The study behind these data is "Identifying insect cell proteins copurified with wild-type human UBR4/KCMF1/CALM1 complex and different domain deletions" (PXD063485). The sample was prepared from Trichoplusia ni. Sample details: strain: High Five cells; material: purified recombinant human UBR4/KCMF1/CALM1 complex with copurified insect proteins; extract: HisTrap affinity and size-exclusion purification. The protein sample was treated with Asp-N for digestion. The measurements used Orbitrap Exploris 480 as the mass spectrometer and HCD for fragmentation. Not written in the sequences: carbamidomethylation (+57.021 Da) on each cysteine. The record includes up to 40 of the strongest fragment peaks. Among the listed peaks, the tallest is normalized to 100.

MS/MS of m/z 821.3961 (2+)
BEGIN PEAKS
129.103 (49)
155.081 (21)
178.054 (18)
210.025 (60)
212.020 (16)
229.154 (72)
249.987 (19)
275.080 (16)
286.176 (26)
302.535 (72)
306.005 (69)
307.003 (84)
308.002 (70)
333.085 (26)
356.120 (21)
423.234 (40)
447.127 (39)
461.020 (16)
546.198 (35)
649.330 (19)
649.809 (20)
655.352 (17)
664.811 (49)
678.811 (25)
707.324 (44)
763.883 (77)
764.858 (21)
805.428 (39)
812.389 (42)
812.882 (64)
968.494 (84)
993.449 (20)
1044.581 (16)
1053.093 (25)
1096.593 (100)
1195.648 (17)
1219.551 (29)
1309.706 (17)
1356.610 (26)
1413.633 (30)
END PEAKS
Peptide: DGCNVKYRPEHGPL (confident)
Monoisotopic mass: 1640.7729 Da; Intensity explained: 60%; Backbone bonds with an ion: 10 of 13; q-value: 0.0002; Protein: Large ribosomal subunit protein uL16 (LOC113504531, A0A7E5WQP8); Residues whose order the peaks leave open: G2-C3, P9-E10, P13-L14
Peaks accounted for:
229.15 y2
286.18 y3
423.23 y4
649.33 y6
805.43 y7
968.49 y8
1096.59 y9
1195.65 y10
1309.71 y11
655.35 y11(2+)
763.88 y13(2+)
333.09 b3
447.13 b4
546.20 b5
993.45 b8
1219.55 b10
1356.61 b11
678.81 b11(2+)
1413.63 b12
707.32 b12(2+)
812.39 precursor-H2O(2+)
812.88 precursor-NH3(2+)
155.08 int GP
275.08 int CN